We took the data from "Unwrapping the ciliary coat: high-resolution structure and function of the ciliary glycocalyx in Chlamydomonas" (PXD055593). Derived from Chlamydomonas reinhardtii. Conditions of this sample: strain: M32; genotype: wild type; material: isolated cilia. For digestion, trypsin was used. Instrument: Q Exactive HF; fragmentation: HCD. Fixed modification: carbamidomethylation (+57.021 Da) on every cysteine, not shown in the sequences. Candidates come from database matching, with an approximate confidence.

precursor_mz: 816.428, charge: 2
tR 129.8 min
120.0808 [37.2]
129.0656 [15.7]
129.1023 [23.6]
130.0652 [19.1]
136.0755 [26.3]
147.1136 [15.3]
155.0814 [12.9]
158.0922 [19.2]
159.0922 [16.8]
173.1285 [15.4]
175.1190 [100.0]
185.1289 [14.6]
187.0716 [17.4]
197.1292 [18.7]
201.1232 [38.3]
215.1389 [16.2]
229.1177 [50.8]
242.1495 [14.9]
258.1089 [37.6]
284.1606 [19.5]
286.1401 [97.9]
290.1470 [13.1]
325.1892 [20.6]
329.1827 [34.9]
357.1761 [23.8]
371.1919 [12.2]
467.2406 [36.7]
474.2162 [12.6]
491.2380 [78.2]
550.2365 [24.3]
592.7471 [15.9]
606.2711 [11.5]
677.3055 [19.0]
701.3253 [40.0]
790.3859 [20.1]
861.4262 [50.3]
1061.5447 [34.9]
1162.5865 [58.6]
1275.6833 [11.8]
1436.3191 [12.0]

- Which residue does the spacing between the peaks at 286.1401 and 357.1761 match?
  A gap of 71.0360 fits alanine (A), residue mass 71.0371.

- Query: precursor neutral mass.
  From (m/z − 1.00728) × 2 we get 1630.841 Da.

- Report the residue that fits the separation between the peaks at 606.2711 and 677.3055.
  Observed difference: 71.0344. Matching residue: alanine (A). Residue mass: 71.0371.

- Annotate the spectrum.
  y1+ (175.12), y4+ (491.24), y5+ (606.27), y6+ (677.31), y7+ (790.39), y8+ (861.43), y10+ (1061.54), y11+ (1162.59), y12+ (1275.68), b2+ (229.12), b3+ (286.14), b4+ (357.18), y1-NH3+ (158.09), y4-NH3+ (474.22), a2+ (201.12), a4+ (329.18), internal GA (129.07), internal AI (185.13), internal EG (187.07), internal IT-H2O (197.13), internal IT (215.14), internal GAI (242.15), internal EGA (258.11), internal EGAI (371.19)

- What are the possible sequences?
  VEGAITSIALADMNAR
How sure: very strong

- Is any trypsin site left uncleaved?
  Missed cleavages: none.

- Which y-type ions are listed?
  y1, y4, y5, y6, y7, y8, y10, y11 and y12.

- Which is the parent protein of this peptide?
  Cilia- and flagella-associated protein 52 (CFAP52, A8ILK1), residues 276 to 291 (other genes whose proteins hold it: 1).